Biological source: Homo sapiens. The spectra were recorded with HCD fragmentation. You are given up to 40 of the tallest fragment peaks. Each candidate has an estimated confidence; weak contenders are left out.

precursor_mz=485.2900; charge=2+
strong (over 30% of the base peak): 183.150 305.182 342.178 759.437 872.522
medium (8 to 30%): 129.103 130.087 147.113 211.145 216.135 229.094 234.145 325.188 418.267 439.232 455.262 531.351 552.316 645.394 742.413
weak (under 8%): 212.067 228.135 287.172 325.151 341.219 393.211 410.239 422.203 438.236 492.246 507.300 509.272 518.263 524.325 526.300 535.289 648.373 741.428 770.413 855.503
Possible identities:
* PLNNLLASK 99%
Modified residues: none
Elemental formula: C43H76N12O13
Monoisotopic mass: 968.5655 Da
Precursor mass error: -0.0 ppm
Matched intensity: 90%
Neutral mass: 968.565 Da
Stretches of unproven order: none
Labelled peaks: 147.113 [y(1)], 234.145 [y(2)], 305.182 [y(3)], 418.267 [y(4)], 531.351 [y(5)], 645.394 [y(6)], 759.437 [y(7)], 872.522 [y(8)], 211.145 [b(2)], 325.188 [b(3)], 439.232 [b(4)], 552.316 [b(5)], 129.103 [y(1)-H2O], 130.087 [y(1)-NH3], 216.135 [y(2)-H2O], 287.172 [y(3)-H2O], 741.428 [y(7)-H2O], 742.413 [y(7)-NH3], 855.503 [y(8)-NH3], 422.203 [b(4)-NH3], 535.289 [b(5)-NH3], 648.373 [b(6)-NH3], 183.150 [a(2)], 228.135 [LN internal], 229.094 [NN internal], 341.219 [NLL internal], 342.178 [LNN internal], 455.262 [LNNL internal]